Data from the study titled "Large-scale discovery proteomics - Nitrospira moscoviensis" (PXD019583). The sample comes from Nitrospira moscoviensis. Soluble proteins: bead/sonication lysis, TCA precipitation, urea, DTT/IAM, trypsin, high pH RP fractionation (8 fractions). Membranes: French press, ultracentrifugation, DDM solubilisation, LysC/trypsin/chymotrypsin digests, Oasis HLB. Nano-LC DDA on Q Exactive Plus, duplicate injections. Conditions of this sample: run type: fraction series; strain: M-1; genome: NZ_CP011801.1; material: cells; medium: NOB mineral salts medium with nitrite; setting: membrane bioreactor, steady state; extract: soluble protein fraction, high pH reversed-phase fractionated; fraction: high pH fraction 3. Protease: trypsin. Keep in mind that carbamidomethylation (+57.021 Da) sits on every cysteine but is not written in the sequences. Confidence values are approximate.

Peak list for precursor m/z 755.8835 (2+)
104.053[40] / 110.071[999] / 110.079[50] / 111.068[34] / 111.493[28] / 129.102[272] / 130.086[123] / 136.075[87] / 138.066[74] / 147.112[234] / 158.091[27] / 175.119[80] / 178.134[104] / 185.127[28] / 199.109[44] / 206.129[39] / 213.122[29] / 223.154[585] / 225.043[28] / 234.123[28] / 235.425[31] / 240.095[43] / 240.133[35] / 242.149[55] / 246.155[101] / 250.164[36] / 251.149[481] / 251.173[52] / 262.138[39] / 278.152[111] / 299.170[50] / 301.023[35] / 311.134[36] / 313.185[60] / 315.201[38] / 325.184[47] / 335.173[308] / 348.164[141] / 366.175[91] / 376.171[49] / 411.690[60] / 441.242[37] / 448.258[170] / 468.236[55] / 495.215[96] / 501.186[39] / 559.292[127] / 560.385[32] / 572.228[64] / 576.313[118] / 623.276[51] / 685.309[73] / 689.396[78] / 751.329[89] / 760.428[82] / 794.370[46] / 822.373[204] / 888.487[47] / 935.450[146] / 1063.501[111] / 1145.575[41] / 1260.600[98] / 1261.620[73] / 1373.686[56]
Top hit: HLDEQQAIQIGMK
Assignment confidence: 0.99
Modifications: none
Chemical formula: C64H107N19O21S
Monoisotopic mass: 1509.7610 Da
Precursor mass error: -5.6 ppm
Cleavages seen: 12 of 12
From protein: Phosphomethylpyrimidine synthase (thiC, A0A0K2G9W3)
Species: Nitrospira moscoviensis
Observed mass: 1509.752 Da
Assignments:
110.071 Imm-H
223.154 a2
251.149 b2
335.173 y3
129.102 y1-18
147.112 y1
822.373 b7
448.258 y4
935.450 b8
348.164 b3-18
559.292 y5-17
130.086 y1-17
576.313 y5
278.152 y2
1063.501 b9
1260.600 y11
495.215 b4
366.175 b3
751.329 b6
760.428 y7
689.396 y6
313.185 internal QAI
411.690 b7^2+
1373.686 y12
242.149 internal IQ
468.236 b8^2+
623.276 b5
299.170 internal QIG
376.171 b6^2+
888.487 y8
794.370 a7
1145.575 y10
104.053 Imm-M
441.242 internal QQAI
185.127 internal AI